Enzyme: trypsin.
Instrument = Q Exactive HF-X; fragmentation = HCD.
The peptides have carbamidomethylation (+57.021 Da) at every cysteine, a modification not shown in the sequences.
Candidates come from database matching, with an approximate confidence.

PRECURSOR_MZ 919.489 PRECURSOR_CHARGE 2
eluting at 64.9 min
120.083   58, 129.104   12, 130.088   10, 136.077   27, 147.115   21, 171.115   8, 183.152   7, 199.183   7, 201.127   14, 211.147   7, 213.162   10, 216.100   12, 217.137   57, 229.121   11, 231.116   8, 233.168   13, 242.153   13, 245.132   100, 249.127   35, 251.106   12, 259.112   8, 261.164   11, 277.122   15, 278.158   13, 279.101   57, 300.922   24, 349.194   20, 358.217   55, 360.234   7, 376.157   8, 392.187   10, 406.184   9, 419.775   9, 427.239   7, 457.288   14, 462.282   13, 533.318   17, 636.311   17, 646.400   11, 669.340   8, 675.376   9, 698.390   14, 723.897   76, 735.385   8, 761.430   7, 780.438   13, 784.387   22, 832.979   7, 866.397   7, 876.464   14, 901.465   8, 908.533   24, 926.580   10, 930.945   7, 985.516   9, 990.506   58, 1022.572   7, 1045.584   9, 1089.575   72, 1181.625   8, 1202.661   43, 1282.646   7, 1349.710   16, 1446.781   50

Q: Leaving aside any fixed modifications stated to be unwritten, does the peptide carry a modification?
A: None to report.

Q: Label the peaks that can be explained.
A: 147.115 (y1), 278.158 (y2), 349.194 (y3), 462.282 (y4), 533.318 (y5), 646.400 (y6), 761.430 (y7), 876.464 (y8), 990.506 (y9), 1089.575 (y10), 1202.661 (y11), 675.376 (y12²⁺), 1446.781 (y13), 723.897 (y13²⁺), 780.438 (y14²⁺), 279.101 (b2), 392.187 (b3), 636.311 (b5), 129.104 (y1-H2O), 130.088 (y1-NH3), 251.106 (a2), 183.152 (int(IP-CO)), 201.127 (int(DI-CO)), 211.147 (int(IP)), 213.162 (int(IV)), 217.137 (int(PF-CO)), 229.121 (int(DI)), 233.168 (int(FI-CO)), 245.132 (int(PF)), 261.164 (int(FI)), 358.217 (int(IPF)), 360.234 (int(FIV)), 457.288 (int(PFIV)), 120.083 (imm F), 136.077 (imm Y)

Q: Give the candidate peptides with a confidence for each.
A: YDIPFIVNDDIALAMK 99%

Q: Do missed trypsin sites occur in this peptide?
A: It has none.